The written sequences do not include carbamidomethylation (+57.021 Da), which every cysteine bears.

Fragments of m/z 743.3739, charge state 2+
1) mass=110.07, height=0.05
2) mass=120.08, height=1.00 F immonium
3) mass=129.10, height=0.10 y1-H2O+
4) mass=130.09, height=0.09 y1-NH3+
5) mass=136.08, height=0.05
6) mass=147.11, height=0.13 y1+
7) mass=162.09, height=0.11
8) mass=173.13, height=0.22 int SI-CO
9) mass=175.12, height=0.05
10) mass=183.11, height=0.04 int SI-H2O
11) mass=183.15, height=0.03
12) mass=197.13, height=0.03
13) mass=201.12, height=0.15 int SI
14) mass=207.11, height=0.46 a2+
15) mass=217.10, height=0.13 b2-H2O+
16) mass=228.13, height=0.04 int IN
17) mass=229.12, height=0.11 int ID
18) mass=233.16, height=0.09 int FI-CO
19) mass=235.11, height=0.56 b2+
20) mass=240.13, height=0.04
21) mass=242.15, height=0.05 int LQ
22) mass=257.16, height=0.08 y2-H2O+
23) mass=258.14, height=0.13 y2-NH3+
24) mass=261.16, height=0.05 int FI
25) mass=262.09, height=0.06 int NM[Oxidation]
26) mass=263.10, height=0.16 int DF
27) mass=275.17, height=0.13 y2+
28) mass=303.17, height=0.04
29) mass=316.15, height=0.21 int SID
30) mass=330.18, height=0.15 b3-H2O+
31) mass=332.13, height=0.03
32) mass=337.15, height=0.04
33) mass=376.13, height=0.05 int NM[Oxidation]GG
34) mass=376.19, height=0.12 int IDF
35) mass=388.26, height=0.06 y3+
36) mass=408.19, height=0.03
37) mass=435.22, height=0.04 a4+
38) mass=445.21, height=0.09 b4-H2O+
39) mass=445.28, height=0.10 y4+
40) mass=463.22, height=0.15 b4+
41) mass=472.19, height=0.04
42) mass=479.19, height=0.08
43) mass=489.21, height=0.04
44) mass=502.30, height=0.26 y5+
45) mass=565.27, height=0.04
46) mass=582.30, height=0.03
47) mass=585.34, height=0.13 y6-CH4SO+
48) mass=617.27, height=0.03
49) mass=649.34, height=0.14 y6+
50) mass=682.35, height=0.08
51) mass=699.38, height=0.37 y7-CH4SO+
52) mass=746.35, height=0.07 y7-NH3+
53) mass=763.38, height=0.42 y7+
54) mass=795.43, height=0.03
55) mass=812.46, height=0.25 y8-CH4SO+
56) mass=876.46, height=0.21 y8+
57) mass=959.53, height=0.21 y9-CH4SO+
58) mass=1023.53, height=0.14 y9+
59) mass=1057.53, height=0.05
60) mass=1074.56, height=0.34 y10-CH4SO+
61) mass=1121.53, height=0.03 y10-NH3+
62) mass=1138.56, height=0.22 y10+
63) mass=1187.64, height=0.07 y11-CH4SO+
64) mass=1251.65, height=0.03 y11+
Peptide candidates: {"FSIDFINM[Oxidation]GGLQK": 0.99}
Modified residues: oxidation on M8 | Precursor mass error: -0.1 ppm | Cleavages seen: 11 of 12 | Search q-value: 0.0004 | Stretches of unproven order: F1-S2

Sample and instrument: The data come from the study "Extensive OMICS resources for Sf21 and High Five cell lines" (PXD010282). Organisms in this study: Spodoptera frugiperda and Trichoplusia ni. Experimental condition: strain: Sf21; material: cells; extract: tryptic peptides, high pH reversed-phase prefractionated; method: MaxQuant Andromeda peak list, HCD FTMS. Cleaved with trypsin. Fragment peaks have been charge-reduced to 1+ wherever their charge could be determined.